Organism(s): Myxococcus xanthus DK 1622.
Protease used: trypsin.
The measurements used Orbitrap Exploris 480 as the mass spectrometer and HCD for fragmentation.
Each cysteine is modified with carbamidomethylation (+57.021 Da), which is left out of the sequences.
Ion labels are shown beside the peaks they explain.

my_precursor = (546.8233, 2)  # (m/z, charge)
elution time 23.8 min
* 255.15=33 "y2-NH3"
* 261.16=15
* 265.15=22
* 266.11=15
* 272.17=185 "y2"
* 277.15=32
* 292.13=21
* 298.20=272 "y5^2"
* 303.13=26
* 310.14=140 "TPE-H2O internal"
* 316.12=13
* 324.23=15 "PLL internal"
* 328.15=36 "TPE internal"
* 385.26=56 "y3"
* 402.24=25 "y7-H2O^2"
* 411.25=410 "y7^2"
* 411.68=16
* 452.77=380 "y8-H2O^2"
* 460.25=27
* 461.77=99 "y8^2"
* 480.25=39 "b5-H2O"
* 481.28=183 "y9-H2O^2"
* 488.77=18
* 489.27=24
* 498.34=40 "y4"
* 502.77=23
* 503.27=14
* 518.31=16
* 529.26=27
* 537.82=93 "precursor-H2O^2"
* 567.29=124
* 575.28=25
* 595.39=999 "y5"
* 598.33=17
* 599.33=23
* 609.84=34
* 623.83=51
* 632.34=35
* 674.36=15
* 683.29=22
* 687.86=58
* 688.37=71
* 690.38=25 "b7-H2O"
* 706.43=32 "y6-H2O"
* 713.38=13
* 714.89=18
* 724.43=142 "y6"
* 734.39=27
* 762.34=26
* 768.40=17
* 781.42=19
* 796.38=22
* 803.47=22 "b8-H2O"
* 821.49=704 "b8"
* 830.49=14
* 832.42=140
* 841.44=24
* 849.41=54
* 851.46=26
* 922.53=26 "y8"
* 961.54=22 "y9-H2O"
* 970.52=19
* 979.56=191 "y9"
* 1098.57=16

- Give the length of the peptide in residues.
  10 residues.

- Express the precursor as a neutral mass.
  That works out to 1091.632 Da: (m/z − 1.00728) × 2.

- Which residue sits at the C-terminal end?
  R = arginine.

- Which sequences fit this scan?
  IGTPEPLLPR (confidence 0.99)

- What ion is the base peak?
  For m/z 595.39, the assignment is y5: the last 5 residues (PLLPR), charge 1+.